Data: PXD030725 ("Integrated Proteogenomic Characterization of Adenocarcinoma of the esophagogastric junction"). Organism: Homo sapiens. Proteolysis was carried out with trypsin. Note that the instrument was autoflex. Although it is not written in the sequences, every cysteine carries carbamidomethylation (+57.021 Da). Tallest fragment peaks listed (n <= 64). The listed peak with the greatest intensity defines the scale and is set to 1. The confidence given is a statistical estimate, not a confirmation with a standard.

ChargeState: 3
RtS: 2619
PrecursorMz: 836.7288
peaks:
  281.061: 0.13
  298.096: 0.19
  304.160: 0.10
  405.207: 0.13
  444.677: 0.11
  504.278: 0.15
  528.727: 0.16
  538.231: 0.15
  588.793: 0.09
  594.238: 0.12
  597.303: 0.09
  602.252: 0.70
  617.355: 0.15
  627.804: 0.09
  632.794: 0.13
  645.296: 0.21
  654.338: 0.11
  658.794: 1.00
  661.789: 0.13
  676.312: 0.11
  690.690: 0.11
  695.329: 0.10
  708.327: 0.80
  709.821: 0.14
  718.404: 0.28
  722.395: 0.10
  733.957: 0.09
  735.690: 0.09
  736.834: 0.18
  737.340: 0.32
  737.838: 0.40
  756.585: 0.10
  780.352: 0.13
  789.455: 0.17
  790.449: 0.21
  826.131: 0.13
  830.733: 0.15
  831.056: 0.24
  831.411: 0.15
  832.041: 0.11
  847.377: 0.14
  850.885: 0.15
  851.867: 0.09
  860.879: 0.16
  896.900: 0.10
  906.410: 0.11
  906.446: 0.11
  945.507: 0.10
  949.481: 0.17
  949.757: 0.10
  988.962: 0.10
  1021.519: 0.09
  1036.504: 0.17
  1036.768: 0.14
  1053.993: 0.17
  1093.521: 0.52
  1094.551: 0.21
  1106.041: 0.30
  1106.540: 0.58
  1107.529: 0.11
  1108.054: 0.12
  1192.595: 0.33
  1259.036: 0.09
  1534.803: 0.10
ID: HCPPCHVSVELVGSCATLVTER (0.99)
Modifications: only the fixed ones | Elemental formula: C104H170N32O34S3 | Source protein: Exopolyphosphatase PRUNE1 (PRUNE1, Q86TP1) | Protein positions: 134-155 | Neutral mass: 2507.165 Da | Order taken from the database: H1-C2, P3-V7, S8-E10, C15-A16, E21-R22
Explained peaks: 658.794 b11^2 | 708.327 b12^2 | 602.252 b10^2 | 1106.540 y20^2 isotope | 1093.521 y10 | 737.838 b13^2 2nd isotope | 1192.595 y11 | 737.340 b13^2 isotope | 1106.041 y20^2 | 718.404 y6 | 831.056 p-NH3^3 | 298.096 b2 | 736.834 b13^2 | 949.481 y8 | 1036.504 y9 | 528.727 b9-H2O^2 | 504.278 y4 | 830.733 p-H2O^3 | 617.355 y5 | 780.352 b14^2 | 405.207 y3 | 444.677 b7^2 | 304.160 y2